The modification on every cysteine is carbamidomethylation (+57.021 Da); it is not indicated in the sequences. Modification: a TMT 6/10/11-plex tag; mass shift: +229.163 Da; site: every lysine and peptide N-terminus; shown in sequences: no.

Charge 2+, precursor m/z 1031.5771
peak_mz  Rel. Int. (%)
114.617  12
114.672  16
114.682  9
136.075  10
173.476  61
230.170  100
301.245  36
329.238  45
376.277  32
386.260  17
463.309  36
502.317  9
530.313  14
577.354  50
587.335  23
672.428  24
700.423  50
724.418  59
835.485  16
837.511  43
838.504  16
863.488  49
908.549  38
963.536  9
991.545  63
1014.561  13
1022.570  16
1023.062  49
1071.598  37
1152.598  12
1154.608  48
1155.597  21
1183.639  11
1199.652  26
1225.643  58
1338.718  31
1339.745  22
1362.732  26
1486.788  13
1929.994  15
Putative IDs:
1. VGGSGLYQYALFNSK (0.99)
Mods: only the fixed ones; Formula: C90[13C]8H150N20[15N]2O26; Error: +4.6 ppm; Share of listed intensity explained: 81%; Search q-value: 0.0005; Taxon: Chlamydomonas reinhardtii; Precursor neutral mass: 2061.140 Da
Fragment ions: y1 376.277, y2 463.309, y3 577.354, y4 724.418, y5 837.511, y6 908.549, y7 1071.598, y8 1199.652, y9 1362.732, b1 329.238, b2 386.260, b4 530.313, b5 587.335, b6 700.423, b7 863.488, b8 991.545, b9 1154.608, b10 1225.643, b11 1338.718, a1 301.245, a4 502.317, a6 672.428, a7 835.485, precursor-H2O²⁺ 1022.570, precursor-NH3²⁺ 1023.062, imm(Y) 136.075, cleaved tag 230.170

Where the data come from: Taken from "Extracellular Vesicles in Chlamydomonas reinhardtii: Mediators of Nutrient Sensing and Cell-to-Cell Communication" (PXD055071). Biological source: Chlamydomonas reinhardtii. Experimental condition: material: extracellular vesicles from culture medium. The protease used was trypsin. The fragmentation method was HCD, and the measurements were made on Orbitrap Fusion.